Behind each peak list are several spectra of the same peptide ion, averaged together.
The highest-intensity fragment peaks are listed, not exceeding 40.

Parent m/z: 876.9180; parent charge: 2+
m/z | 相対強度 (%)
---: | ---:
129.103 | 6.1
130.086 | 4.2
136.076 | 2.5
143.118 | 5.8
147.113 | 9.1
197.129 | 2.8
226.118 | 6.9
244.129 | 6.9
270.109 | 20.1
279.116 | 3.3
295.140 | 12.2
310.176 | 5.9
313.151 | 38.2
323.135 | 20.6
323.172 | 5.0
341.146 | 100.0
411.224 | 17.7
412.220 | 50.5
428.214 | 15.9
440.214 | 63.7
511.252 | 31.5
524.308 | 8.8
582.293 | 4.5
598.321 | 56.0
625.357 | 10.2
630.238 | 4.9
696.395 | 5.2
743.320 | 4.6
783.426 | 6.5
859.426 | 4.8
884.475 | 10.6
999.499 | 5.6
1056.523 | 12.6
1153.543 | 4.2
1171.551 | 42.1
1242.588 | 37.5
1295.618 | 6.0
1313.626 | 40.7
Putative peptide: Q[Gln->pyro-Glu]GTAVAAN[Deamidated]GDTSATITYK (confident, 99%)
Chemical formula: C74H117N19O30 | Calculated monoisotopic mass: 1751.8214 Da | Explained intensity: 81%
Assigned peaks:
147.113,y(1)+
310.176,y(2)+
411.224,y(3)+
524.308,y(4)+
625.357,y(5)+
696.395,y(6)+
783.426,y(7)+
884.475,y(8)+
999.499,y(9)+
1056.523,y(10)+
1171.551,y(11)+
1242.588,y(12)+
1313.626,y(13)+
270.109,b(3)+
341.146,b(4)+
440.214,b(5)+
511.252,b(6)+
582.293,b(7)+
129.103,y(1)-H2O+
130.086,y(1)-NH3+
1153.543,y(11)-H2O+
1295.618,y(13)-H2O+
323.135,b(4)-H2O+
313.151,a(4)+
412.220,a(5)+
136.076,immonium Y

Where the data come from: Material from Escherichia coli was analysed. Fragmentation was done with HCD.